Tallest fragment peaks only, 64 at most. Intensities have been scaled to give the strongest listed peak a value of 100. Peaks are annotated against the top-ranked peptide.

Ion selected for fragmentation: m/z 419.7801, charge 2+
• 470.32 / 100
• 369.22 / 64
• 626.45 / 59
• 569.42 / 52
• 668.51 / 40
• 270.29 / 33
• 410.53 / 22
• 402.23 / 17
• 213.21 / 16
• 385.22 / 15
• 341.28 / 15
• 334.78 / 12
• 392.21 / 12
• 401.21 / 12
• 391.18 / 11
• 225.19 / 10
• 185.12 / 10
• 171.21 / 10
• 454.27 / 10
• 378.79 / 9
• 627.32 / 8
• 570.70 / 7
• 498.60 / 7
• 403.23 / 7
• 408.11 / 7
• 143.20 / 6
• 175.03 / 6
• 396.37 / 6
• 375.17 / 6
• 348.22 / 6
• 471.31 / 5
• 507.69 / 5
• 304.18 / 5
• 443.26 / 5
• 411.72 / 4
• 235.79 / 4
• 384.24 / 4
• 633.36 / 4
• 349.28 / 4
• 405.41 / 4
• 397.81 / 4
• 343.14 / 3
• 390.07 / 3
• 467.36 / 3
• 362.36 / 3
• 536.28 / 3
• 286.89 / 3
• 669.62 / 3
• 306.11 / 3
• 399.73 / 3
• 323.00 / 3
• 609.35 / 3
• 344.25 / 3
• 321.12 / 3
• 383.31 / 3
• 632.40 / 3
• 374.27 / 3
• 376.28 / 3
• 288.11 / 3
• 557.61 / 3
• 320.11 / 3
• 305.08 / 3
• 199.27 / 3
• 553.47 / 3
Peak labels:
y3 +PLR 385.22
y5 +AI 569.42
y6 +G 626.45
b2 +VL 213.21
b4 +GA 341.28
b5 +I 454.27
a2 185.12
b3 or y2-H2O 270.29
y6 M+1 627.32
Candidates:
* VLGAIPLR (strong)
Explained intensity: 30%
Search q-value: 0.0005
From protein: Nucleotidyltransferase (MXAN_2320, Q1D9Y3)
Position in protein: 90-97
Residues whose order the peaks leave open: V1-L2, P6-R8

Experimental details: The sample derives from Myxococcus xanthus DK 1622. Enzyme: trypsin. Mass spectrometer: LTQ Orbitrap Velos. Fragmentation method: CID. The fragment scans are low resolution (about ±0.5 m/z).